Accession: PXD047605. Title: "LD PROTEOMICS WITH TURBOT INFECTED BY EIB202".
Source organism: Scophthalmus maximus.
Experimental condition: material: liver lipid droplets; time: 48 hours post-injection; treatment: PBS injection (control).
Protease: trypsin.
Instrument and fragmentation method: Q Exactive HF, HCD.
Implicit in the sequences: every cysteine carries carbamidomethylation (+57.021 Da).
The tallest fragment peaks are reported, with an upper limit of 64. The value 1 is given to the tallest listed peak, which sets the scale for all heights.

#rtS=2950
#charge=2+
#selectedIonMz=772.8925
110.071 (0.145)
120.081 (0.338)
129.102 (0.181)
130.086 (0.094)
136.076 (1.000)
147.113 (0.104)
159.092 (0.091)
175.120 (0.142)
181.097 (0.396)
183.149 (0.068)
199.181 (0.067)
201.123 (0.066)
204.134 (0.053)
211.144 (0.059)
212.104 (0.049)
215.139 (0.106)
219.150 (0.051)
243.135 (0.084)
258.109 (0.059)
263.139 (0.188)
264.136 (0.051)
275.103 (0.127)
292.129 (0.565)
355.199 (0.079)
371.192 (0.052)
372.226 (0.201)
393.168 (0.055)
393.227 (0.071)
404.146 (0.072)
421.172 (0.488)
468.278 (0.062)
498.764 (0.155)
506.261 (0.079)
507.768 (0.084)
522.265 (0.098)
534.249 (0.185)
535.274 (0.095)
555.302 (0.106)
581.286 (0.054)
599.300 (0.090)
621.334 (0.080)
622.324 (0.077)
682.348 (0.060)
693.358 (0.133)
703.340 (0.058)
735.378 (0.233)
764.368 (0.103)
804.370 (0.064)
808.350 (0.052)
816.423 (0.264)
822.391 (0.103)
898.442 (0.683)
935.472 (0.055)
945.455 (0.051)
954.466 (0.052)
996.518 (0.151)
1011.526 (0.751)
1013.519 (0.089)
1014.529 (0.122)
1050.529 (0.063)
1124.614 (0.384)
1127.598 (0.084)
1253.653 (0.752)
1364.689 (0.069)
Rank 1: YQEIIYNVEFAR (confidence 99%)
Modified residues: none; Monoisotopic mass: 1543.7671 Da; Error: +2.2 ppm; Share of listed intensity explained: 62%; Backbone bonds with an ion: 9 of 11; Neutral mass: 1543.770 Da
What each peak is:
mz,ion
175.120,y1
393.227,y3
522.265,y4
621.334,y5
735.378,y6
898.442,y7
1011.526,y8
506.261,y8++
1124.614,y9
1253.653,y10
292.129,b2
421.172,b3
534.249,b4
1364.689,y11-NH3
682.348,y11-H2O++
275.103,b2-NH3
404.146,b3-NH3
264.136,a2
764.368,precursor-NH3++
215.139,EI-CO internal
243.135,EI internal
258.109,QE internal
371.192,QEI internal
120.081,F immonium
136.076,Y immonium